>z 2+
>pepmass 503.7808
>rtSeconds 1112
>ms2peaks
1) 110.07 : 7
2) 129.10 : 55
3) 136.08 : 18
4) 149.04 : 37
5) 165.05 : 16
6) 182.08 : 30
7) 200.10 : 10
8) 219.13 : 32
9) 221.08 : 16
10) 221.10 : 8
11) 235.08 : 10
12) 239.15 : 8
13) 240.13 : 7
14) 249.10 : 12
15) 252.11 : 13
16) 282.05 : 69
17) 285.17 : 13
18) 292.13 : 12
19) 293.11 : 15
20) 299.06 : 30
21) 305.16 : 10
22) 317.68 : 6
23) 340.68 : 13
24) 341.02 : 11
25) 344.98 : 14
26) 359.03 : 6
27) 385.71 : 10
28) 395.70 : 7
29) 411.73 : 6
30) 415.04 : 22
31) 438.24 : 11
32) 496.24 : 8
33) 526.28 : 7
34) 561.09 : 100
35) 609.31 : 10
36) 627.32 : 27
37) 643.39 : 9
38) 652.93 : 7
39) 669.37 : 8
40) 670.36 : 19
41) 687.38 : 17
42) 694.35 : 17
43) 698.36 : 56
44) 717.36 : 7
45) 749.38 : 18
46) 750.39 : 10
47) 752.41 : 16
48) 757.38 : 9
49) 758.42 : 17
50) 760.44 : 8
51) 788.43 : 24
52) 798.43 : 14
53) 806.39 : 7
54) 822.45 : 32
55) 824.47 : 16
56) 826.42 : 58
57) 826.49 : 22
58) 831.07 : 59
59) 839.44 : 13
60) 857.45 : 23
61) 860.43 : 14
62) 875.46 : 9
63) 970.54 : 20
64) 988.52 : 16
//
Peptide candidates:
1. RKATETTSL	probable
Mods: none
Elemental formula: C41H75N13O16
Precursor error: +1.6 ppm
Matched intensity: 13%
Bonds covered: 3 of 8
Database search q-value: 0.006
Protein: Centrosomal protein of 192 kDa (CEP192, Q8TEP8)
Order not fixed by the main ion series: R1-T6
Marked peaks:
* 219.13 = y2
* 687.38 = b6
* 788.43 = b7
* 875.46 = b8
* 438.24 = b8^2+
* 669.37 = b6-18
* 670.36 = b6-17
* 385.71 = b7-18^2+
* 857.45 = b8-18
* 760.44 = a7
Probable co-eluting peptide: RQPGSTAQY (2+), giving y1 182.08, b2 285.17, b5 526.28, b6 627.32, b7 698.36, b8 826.42

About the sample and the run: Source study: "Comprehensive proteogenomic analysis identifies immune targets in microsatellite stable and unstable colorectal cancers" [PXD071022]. Sample from Homo sapiens. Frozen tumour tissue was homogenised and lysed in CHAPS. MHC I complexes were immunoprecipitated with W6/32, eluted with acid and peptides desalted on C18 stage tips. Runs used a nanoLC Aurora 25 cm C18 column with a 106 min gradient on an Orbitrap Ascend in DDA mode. Sample conditions: material: primary tumor tissue (colon); clinical group: colorectal adenocarcinoma; extract: HLA class I peptides (W6/32 immunoprecipitation). Digestion: none; peptides measured without protease treatment. What were the spectra measured on? Orbitrap Ascend.